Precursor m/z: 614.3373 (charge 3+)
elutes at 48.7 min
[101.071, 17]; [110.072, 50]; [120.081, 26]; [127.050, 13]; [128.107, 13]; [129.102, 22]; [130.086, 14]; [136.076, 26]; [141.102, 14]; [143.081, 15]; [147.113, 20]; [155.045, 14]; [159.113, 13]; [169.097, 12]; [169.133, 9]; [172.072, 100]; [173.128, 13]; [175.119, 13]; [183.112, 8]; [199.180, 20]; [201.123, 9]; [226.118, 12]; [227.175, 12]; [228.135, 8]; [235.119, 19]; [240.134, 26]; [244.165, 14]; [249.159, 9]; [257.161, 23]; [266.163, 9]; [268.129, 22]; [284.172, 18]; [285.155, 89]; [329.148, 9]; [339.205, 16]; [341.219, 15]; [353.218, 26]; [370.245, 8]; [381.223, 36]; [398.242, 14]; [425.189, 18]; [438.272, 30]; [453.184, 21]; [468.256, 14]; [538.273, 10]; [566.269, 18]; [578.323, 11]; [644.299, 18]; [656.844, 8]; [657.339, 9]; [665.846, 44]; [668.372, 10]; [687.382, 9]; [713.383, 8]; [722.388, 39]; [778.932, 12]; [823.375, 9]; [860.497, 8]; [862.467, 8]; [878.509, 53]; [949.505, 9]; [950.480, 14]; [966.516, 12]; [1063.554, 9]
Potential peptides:
1. GNLLLGGSNHPLSISPHK | 0.99
Theoretical neutral mass: 1839.9955 Da
Explained intensity: 63%
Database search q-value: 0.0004
Observed mass: 1839.990 Da
Order not shown by the fragments: G1-N2, G6-H10, P11-L12, S13-I14
Interpreted peaks:
[101.071, 17] [unassigned]; [110.072, 50] [imm H]; [120.081, 26] [unassigned]; [127.050, 13] [unassigned]; [128.107, 13] [unassigned]; [129.102, 22] [y1-H2O]; [130.086, 14] [y1-NH3]; [136.076, 26] [unassigned]; [141.102, 14] [unassigned]; [143.081, 15] [unassigned]; [147.113, 20] [y1]; [155.045, 14] [b2-NH3]; [159.113, 13] [unassigned]; [169.097, 12] [unassigned]; [169.133, 9] [unassigned]; [172.072, 100] [b2]; [173.128, 13] [internal-LS-CO]; [175.119, 13] [unassigned]; [183.112, 8] [internal-LS-H2O]; [199.180, 20] [internal-LL-CO]; [201.123, 9] [internal-LS]; [226.118, 12] [y4-NH3 2+]; [227.175, 12] [internal-LL]; [228.135, 8] [internal-NL]; [235.119, 19] [internal-HP]; [240.134, 26] [unassigned]; [244.165, 14] [unassigned]; [249.159, 9] [unassigned]; [257.161, 23] [a3]; [266.163, 9] [y2-H2O]; [268.129, 22] [b3-NH3]; [284.172, 18] [y2]; [285.155, 89] [b3]; [329.148, 9] [unassigned]; [339.205, 16] [unassigned]; [341.219, 15] [internal-NLL]; [353.218, 26] [unassigned]; [370.245, 8] [a4]; [381.223, 36] [y3]; [398.242, 14] [b4]; [425.189, 18] [unassigned]; [438.272, 30] [unassigned]; [453.184, 21] [unassigned]; [468.256, 14] [y4]; [538.273, 10] [unassigned]; [566.269, 18] [unassigned]; [578.323, 11] [unassigned]; [644.299, 18] [unassigned]; [656.844, 8] [y13-H2O 2+]; [657.339, 9] [y13-NH3 2+]; [665.846, 44] [y13 2+]; [668.372, 10] [y6]; [687.382, 9] [b14 2+]; [713.383, 8] [y14-H2O 2+]; [722.388, 39] [y14 2+]; [778.932, 12] [y15 2+]; [823.375, 9] [unassigned]; [860.497, 8] [y8-H2O]; [862.467, 8] [unassigned]; [878.509, 53] [y8]; [949.505, 9] [unassigned]; [950.480, 14] [unassigned]; [966.516, 12] [unassigned]; [1063.554, 9] [unassigned]

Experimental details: Sample organism: Drosophila melanogaster. The peptides result from digestion with trypsin. The peptide ions were fragmented by HCD; the mass spectrometer was Q Exactive.